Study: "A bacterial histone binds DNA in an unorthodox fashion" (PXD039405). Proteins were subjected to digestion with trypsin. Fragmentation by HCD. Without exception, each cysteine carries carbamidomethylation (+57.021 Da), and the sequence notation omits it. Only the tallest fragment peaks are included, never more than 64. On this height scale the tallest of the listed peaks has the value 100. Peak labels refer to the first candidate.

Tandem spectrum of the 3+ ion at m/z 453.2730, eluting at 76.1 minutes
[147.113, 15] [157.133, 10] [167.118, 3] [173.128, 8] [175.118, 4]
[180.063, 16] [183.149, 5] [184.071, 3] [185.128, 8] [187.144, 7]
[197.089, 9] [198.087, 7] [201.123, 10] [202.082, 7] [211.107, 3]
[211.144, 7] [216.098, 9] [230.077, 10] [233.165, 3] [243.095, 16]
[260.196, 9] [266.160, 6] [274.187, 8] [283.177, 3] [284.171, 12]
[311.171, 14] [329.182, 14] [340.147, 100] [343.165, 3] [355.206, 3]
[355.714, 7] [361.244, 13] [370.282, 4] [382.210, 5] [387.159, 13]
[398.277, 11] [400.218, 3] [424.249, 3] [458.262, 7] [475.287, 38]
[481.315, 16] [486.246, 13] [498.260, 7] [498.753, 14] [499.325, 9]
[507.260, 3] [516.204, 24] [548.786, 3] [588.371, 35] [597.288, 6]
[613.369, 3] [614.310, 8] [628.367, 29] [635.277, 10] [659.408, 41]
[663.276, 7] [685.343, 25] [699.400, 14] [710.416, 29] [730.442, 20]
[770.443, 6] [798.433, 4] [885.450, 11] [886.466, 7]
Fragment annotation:
659.41  y6
475.29  y4
588.37  y5
628.37  b6
730.44  y7
481.32  b5-H2O
147.11  y1
699.40  b7
311.17  internal INT-H2O
329.18  internal INT
361.24  y3
398.28  b4
260.20  y2
499.33  b5
458.26  y4-NH3
211.14  b2-NH3
770.44  b8
370.28  a4
400.22  internal AINT
Candidate: KVGLTEAAINTLK
Posterior probability: 98%
Modifications: none; Precursor error: -0.4 ppm; Bonds covered: 9 of 12; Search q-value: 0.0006; Neutral mass: 1356.797 Da; Residues the ladder does not order: K1-L4
Probably co-isolated: NDLQSIAQMAHK [z=3] - b2 230.08, y2 284.17, y3 355.21, y4 486.25, y5 614.31, y6 685.34, y7 798.43